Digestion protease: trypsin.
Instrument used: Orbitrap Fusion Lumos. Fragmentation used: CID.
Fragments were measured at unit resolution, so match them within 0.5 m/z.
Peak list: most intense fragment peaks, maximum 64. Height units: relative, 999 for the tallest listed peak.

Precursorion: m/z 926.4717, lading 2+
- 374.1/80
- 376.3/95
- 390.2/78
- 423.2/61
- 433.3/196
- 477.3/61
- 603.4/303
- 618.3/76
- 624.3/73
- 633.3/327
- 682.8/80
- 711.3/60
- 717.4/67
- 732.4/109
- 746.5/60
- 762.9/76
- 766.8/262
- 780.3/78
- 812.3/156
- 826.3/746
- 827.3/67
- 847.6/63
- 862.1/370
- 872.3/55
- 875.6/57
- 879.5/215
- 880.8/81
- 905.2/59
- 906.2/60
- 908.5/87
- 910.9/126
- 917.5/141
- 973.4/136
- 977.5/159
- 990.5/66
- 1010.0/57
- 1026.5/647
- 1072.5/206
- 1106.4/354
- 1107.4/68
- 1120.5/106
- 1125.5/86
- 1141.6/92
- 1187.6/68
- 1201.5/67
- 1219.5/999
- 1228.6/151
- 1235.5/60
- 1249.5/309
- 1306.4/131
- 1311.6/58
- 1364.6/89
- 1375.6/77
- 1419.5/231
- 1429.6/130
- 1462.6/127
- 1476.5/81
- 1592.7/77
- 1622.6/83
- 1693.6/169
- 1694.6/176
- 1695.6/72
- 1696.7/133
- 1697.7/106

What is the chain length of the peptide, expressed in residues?
Length: 12 residues.

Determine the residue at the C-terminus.
Lysine, symbol K.

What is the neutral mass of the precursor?
Computed: 1850.929 Da. Method: (m/z − 1.00728) × 2.

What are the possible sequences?
[+229.1629]-C[+57.0215]SFSDFFEGIGK[+229.1629] (prob. 0.99)

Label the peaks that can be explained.
376.3 y1, 433.3 y2, 603.4 y4, 732.4 y5, 879.5 y6, 1026.5 y7, 1141.6 y8, 1228.6 y9, 1375.6 y10, 1462.6 y11, 390.2 b1, 477.3 b2, 624.3 b3, 711.3 b4, 826.3 b5, 973.4 b6, 1120.5 b7, 1249.5 b8, 1306.4 b9, 1419.5 b10, 1476.5 b11, 917.5 prec-H2O 2+, 827.3 b5 isotope

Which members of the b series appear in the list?
b1, b2, b3, b4, b5, b6, b7, b8, b9, b10 and b11.

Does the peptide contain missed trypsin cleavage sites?
No site was missed.